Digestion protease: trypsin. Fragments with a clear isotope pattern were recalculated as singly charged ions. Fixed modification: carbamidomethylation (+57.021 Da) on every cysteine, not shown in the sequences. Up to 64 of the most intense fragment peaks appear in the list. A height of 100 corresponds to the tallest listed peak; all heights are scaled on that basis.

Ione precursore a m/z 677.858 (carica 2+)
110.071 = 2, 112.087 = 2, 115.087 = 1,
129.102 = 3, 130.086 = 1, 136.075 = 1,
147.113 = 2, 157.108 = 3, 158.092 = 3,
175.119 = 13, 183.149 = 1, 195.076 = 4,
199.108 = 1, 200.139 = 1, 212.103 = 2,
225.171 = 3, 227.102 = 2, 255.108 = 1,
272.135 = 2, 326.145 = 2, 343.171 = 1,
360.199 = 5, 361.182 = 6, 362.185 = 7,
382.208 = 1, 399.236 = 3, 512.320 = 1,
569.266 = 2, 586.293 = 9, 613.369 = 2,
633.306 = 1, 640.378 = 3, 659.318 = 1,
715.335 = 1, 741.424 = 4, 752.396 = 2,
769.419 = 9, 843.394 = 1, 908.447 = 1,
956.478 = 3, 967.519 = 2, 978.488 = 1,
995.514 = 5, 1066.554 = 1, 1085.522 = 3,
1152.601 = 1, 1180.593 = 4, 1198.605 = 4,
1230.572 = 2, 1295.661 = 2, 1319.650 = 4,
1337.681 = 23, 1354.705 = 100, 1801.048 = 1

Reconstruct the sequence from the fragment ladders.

The precursor at m/z 677.858, charge 2+, has a neutral mass of 1353.701 Da.

y series, C-terminal end first, starting from the mass of water plus a proton (19.018):
y1 175.119: +156.101 = R
y3 360.199: +185.080 = possibly A + N, or G + Q (order not shown)
y5 586.293: +226.094 = possibly E + P (order not shown)
y6 715.335: +129.042 = E
y7 843.394: +128.059 = Q
y8 956.478: +113.084 = L/I
y9 1085.522: +129.044 = E
y10 1198.605: +113.083 = L/I
Subtracting the last y ion from MH+: 156.10 = R

b series from the N-terminal end, starting value H+ (1.007):
b 399.236: +398.229 = residues left unassigned
b 512.320: +113.084 = L/I
b 640.378: +128.058 = Q
b 769.419: +129.041 = E
b 995.514: +226.095 = possibly E + P (order not shown)
b 1066.554: +71.040 = A
b 1180.593: +114.039 = N
Between the last b ion and the whole peptide (MH+ - H2O): 156.11 = R

That gives RLELQE[226.095]ANR; these steps do not settle the rest. L is written for L/I.

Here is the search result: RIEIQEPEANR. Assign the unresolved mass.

Gap 226.095 -> PE (226.095)
Total: 1353.700 Da calculated, 1353.701 Da from the precursor.

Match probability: 99%
Ion assignments:
112.087	immonium R-NH3
157.108	y1-H2O
158.092	y1-NH3
175.119	y1
272.135	y2-NH3
343.171	y3-NH3
360.199	y3
382.208	b3-NH3
399.236	b3
512.320	b4
569.266	y5-NH3
586.293	y5
640.378	b5
715.335	y6
741.424	a6
752.396	b6-NH3
769.419	b6
843.394	y7
956.478	y8
967.519	a8
978.488	b8-NH3
995.514	b8
1066.554	b9
1085.522	y9
1152.601	a10
1180.593	b10
1198.605	y10
1354.705	precursor